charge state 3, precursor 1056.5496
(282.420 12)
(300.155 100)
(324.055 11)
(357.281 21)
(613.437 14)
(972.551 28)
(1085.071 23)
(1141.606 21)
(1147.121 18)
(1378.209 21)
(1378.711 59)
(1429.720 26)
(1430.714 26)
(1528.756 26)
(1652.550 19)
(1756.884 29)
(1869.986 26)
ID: ADILSQEEIDALLEVVDENVDIQNVQKK (0.90)
Modified residues: none | Calculated mass: 3166.6245 Da | Mass error: +0.8 ppm | Share of listed intensity explained: 75% | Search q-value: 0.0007 | Precursor neutral mass: 3166.627 Da | Order not fixed by the main ion series: A1-I3, S5-E8, D10-L12, E14-V16, D17-V20, D21-K28
Ions assigned: {"300.155": "b3", "972.551": "y8", "1085.071": "y19^2", "1141.606": "y20^2", "1378.209": "y24^2", "1378.711": "y24^2 isotope", "1429.720": "y12", "1430.714": "y12 isotope", "1756.884": "y15", "1869.986": "y16"}

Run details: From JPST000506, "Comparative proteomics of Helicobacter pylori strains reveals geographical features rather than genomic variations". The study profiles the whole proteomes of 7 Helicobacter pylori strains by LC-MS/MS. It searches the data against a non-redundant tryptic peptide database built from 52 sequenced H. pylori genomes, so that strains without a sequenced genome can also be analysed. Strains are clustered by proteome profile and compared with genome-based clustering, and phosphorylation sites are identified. Recorded for this sample: organism: Helicobacter pylori. The digest was prepared with trypsin.